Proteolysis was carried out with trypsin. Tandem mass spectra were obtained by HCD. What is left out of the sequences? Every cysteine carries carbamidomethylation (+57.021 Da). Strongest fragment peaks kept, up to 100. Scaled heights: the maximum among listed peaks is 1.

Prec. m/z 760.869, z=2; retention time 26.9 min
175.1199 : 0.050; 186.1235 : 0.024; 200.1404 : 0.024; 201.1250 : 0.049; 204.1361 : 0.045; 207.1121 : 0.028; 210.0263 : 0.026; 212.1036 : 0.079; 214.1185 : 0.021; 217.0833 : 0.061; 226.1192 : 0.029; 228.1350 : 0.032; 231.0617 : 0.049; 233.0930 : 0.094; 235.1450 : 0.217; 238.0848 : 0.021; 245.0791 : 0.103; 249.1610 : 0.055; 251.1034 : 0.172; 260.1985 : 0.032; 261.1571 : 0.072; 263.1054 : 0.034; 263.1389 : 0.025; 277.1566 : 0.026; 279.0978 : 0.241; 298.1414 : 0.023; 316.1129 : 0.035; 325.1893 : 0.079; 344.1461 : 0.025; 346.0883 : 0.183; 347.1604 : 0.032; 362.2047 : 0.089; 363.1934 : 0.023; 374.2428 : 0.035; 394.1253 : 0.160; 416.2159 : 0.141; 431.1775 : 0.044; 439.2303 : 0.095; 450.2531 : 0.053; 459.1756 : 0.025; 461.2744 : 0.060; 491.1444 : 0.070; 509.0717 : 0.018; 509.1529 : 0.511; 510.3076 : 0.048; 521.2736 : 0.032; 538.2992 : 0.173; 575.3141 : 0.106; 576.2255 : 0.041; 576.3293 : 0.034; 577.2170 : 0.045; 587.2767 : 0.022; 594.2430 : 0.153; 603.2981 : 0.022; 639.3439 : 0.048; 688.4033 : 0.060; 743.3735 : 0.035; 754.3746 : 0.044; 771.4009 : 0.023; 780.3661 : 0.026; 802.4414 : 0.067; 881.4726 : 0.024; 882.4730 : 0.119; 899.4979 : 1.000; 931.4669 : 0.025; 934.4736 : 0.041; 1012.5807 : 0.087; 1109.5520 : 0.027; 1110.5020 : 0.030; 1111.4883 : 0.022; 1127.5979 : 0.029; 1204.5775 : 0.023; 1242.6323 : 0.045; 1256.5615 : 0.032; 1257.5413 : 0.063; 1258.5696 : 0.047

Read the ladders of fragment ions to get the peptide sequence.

The precursor m/z of 760.869 at charge 2+ translates to a neutral mass of 1519.723 Da.

y series, C-terminal residue first, counted from water plus a proton (19.018):
y2 261.1571: +242.1393 = a gap, perhaps E + L/I, or K + N
y3 362.2047: +101.0476 = T
y4 461.2744: +99.0697 = V
y5 575.3141: +114.0397 = N
y6 688.4033: +113.0892 = L/I
y7 802.4414: +114.0381 = N
y8 899.4979: +97.0565 = P
y9 1012.5807: +113.0828 = L/I
y10 1127.5979: +115.0172 = D
y11 1242.6323: +115.0344 = D
Beyond the last y ion, up to the whole peptide (MH+): 278.10 = a gap, perhaps D + Y, or F + M

The b ions, taken from the N-terminus, build up from a proton (1.007):
b2 279.0978: +278.0905 = a gap, perhaps D + Y, or F + M, or M + M(+15.99)
b3 394.1253: +115.0275 = D
b4 509.1529: +115.0276 = D

What the steps support is <gap 278.0905>DDLPNLNVT<gap 242.1393>; they leave the rest open. L = Leu or Ile.

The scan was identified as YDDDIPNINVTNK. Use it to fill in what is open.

278.0905 Da is YD, whose residues add up to 278.090.
242.1393 Da is NK, whose residues add up to 242.138.
Peptide mass: 1519.715 Da (calculated).

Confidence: very strong
Ion assignments:
m/z 899.50: y8
m/z 509.15: b4
m/z 279.10: b2
m/z 346.09: int(DDD)
m/z 538.30: int(PNINV)
m/z 251.10: a2
m/z 394.13: b3
m/z 882.47: y8-17
m/z 575.31: y5
m/z 439.23: int(PNIN)
m/z 362.20: y3
m/z 1012.58: y9
m/z 325.19: int(IPN)
m/z 212.10: int(PN)
m/z 261.16: y2
m/z 491.14: b4-18
m/z 802.44: y7
m/z 461.27: y4
m/z 688.40: y6
m/z 450.25: y8^2+
m/z 231.06: int(DD)
m/z 201.13: int(VT)
m/z 639.34: int(PNINVT)
m/z 1242.63: y11
m/z 228.14: int(NI)
m/z 1127.60: y10
m/z 344.15: int(DDI)
m/z 459.18: int(DDDI)
m/z 881.47: y8-18
m/z 186.12: int(NV-28)
m/z 200.14: int(NI-28)
m/z 214.12: int(NV)